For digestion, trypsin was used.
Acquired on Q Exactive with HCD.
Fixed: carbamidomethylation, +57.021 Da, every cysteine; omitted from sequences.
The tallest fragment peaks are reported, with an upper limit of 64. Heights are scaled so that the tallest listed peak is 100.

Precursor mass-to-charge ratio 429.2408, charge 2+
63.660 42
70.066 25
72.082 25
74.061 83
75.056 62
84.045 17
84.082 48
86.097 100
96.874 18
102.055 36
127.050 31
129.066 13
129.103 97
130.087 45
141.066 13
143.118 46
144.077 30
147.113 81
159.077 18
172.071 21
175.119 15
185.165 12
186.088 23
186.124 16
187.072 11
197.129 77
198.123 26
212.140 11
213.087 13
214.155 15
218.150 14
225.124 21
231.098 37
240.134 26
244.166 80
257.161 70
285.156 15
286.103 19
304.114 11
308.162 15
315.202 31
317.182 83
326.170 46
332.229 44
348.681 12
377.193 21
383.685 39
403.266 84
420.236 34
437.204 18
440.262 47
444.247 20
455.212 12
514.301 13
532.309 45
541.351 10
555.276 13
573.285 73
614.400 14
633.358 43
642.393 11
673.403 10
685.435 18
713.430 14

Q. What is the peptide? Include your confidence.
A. (-17.03)-QLTEAGKK
Conf.: very high, 99%
Other contenders: none close

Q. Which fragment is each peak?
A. imm T = 74.061 | a1 = 84.045 | imm K-NH3 = 84.082 | imm L/I = 86.097 | imm E = 102.055 | y1-H2O = 129.103 | y1-NH3 = 130.087 | y1 = 147.113 | a2 = 197.129 | b2 = 225.124 | int. AGK = 257.161 | b3-H2O = 308.162 | y3-NH3 = 315.202 | y6^2 = 317.182 | b3 = 326.170 | y3 = 332.229 | y4 = 403.266 | parent-H2O^2 = 420.236 | b4-H2O = 437.204 | b4 = 455.212 | y5-H2O = 514.301 | y5 = 532.309 | y6 = 633.358

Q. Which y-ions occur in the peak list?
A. y1, y3, y4, y5 and y6.

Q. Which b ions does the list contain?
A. b2, b3 and b4.

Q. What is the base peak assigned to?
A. For m/z 86.097, the assignment is imm L/I: the immonium ion of leucine or isoleucine.

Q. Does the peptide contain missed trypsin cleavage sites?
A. 1 missed, following K7.